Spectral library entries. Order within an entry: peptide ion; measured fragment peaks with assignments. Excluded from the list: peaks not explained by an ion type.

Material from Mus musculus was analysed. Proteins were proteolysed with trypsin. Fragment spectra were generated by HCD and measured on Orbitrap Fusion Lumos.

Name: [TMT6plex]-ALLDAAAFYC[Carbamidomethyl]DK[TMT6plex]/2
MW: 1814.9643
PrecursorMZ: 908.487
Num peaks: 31
120.081 6 F immonium
136.076 5 Y immonium
230.170 100 tag ion
273.213 20 a1
301.207 53 b1
329.146 2 internal DAAA
376.276 64 y1
386.296 11 a2
414.291 39 b2
491.302 10 y2
499.380 3 a3
527.375 15 b3
642.402 62 b4
651.333 17 y3
685.442 4 a5
713.438 24 b5
756.483 3 a6
784.475 24 b6
814.395 17 y4
855.512 24 b7
899.980 3 prec-NH3 2+
961.462 11 y5
962.466 14 y5 M+1
974.583 3 a8
975.587 3 a8 M+1
1002.581 12 b8
1003.582 12 b8 M+1
1032.499 9 y6
1103.537 7 y7
1174.574 11 y8
1289.602 4 y9
Match probability: 0.99

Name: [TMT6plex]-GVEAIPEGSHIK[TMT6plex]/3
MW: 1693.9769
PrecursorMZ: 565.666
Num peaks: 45
197.103 1 internal SH-CO
199.108 4 internal PE-CO
223.155 4 internal HI-CO
225.098 3 internal SH
227.103 7 internal PE
230.170 12 tag ion
251.150 2 internal HI
264.109 1 internal GSH-H2O
282.120 4 internal GSH
284.124 6 internal PEG
287.192 3 b1
313.713 15 y3 2+
357.229 2 y4 2+
358.265 3 a2
371.156 2 internal PEGS
376.276 46 y1
385.740 5 y5 2+
386.260 8 b2
441.256 2 y6-H2O 2+
450.261 2 y6 2+
487.308 4 a3
489.360 45 y2
489.782 2 y7-H2O 2+
498.788 16 y7 2+
508.215 5 internal PEGSH
515.303 44 b3
558.345 14 a4
586.340 100 b4
603.819 1 b10 2+
621.299 3 internal PEGSHI
626.418 13 y3
671.429 16 a5
699.424 56 b5
713.451 5 y4
770.472 13 y5
881.504 3 y6-H2O
897.525 2 a7
899.514 7 y6
925.519 5 b7
978.556 3 y7-H2O
982.540 4 b8
996.566 24 y7
1041.577 3 a9
1051.561 4 b9-H2O
1069.572 8 b9
Match probability: 0.99

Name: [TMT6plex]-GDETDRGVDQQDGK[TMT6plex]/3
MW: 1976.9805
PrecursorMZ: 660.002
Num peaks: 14
230.170 63 tag ion
376.276 34 y1
402.219 41 b2
433.297 100 y2
531.262 15 b3
548.324 34 y3
587.780 63 b9 2+
616.332 22 y9 2+
676.384 16 y4
747.337 40 b5
773.351 30 b12 2+
804.441 64 y5
943.435 17 b7-NH3
1157.525 14 b9-NH3
Match probability: 0.99

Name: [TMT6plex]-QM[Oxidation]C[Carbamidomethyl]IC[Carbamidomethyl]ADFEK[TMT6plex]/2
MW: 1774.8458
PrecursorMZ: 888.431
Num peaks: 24
230.170 100 tag ion
330.234 29 a1
358.229 44 b1
376.276 49 y1
441.266 13 b2-CH4SO
505.318 16 y2
601.297 22 b3-CH4SO
652.387 52 y3
665.295 6 b3
714.381 16 b4-CH4SO
750.386 5 y4-NH3
767.413 13 y4
838.450 14 y5
856.430 7 prec-CH4SO 2+
874.411 12 b5-CH4SO
875.414 13 b5-CH4SO M+1
945.448 7 b6-CH4SO
998.480 19 y6
1060.475 33 b7-CH4SO
1061.477 41 b7-CH4SO M+1
1111.562 11 y7
1271.598 6 y8
1336.585 8 b9-CH4SO
1354.625 11 y9-CH4SO
Match probability: 0.99